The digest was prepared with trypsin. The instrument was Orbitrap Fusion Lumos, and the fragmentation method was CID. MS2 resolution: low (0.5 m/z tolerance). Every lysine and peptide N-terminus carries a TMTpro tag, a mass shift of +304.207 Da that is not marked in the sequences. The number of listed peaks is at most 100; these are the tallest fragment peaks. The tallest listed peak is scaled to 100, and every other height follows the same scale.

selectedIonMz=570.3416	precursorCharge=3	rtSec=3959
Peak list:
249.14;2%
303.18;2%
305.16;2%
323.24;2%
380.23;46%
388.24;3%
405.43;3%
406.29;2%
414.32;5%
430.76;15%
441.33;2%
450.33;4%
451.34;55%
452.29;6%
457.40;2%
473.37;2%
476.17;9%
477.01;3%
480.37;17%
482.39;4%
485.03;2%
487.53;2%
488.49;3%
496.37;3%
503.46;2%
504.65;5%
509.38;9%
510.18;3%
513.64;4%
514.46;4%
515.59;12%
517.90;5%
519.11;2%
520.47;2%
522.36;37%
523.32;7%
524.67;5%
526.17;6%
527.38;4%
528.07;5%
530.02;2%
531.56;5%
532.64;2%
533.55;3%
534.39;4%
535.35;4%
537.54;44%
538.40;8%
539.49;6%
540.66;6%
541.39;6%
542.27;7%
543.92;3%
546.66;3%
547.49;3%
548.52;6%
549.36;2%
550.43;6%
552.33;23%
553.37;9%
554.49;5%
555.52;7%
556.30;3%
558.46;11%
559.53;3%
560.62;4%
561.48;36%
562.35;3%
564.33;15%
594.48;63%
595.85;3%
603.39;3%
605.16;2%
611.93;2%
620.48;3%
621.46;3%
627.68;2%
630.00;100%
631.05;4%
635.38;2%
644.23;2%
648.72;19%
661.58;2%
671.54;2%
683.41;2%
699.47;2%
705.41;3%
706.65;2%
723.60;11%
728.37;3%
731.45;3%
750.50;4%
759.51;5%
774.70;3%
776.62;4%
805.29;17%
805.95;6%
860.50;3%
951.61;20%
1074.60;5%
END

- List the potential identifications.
  GQQIEVDLAK (confident, 99%)

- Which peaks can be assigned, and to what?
  430.76 b5++; 451.34 y1; 452.29 y1 isotope; 480.37 b6++; 522.36 y2; 523.32 y2 isotope; 537.54 b7++ or y7-H2O++; 564.33 parent-H2O+++; 594.48 b8++; 630.00 b9++; 635.38 y3; 731.45 b4; 750.50 y4; 860.50 b5

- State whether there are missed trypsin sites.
  Missed cleavages: none.

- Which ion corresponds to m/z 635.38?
  The peak at m/z 635.38 belongs to y3, i.e. the last 3 residues (LAK), charge 1+.

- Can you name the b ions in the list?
  b4, b5, b6, b8 and b9.

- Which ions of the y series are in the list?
  y1, y2, y3 and y4.